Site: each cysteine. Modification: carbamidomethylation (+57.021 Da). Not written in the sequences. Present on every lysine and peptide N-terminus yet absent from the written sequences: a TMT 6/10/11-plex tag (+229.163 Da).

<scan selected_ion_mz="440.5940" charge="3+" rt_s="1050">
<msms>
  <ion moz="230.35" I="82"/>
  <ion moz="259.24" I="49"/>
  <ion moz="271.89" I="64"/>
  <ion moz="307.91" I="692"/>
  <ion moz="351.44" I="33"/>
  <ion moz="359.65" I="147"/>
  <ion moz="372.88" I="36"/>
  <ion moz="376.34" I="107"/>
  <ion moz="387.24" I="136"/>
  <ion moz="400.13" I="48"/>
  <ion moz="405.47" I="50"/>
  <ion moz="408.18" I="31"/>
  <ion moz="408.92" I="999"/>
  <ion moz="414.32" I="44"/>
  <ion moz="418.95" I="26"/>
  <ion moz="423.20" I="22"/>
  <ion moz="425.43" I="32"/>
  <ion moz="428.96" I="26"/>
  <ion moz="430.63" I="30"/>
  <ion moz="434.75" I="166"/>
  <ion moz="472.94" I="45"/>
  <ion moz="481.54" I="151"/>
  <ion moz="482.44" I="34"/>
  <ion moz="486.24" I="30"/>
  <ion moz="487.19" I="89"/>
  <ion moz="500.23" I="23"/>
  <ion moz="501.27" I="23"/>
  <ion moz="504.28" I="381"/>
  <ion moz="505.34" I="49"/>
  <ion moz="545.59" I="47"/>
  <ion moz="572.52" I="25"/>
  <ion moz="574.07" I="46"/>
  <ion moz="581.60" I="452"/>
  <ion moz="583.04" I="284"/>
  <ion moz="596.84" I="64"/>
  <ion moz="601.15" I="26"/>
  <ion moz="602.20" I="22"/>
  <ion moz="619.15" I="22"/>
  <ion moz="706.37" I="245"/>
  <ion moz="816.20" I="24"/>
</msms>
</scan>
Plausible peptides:
  RLDSDQK - 98%
Chemical formula: C50[13C]8H100N14[15N]2O18
Calculated monoisotopic mass: 1318.7611 Da
Precursor mass error: -0.7 ppm
Matched intensity: 57%
Bond coverage: 4 of 6
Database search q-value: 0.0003
Peak annotations: 307.91 = b3^2+, 351.44 = b4^2+, 376.34 = y1, 408.92 = b5^2+, 434.75 = precursor-H2O^3+, 472.94 = b6^2+, 487.19 = y2-NH3, 504.28 = y2, 505.34 = y2 M+1, 706.37 = y4

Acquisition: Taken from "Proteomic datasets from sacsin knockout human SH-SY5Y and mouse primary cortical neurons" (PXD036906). The sample material stems from Mus musculus. Enzymatic digestion was performed using trypsin. Frag. method: CID. Fragment m/z values are accurate only to about 0.5.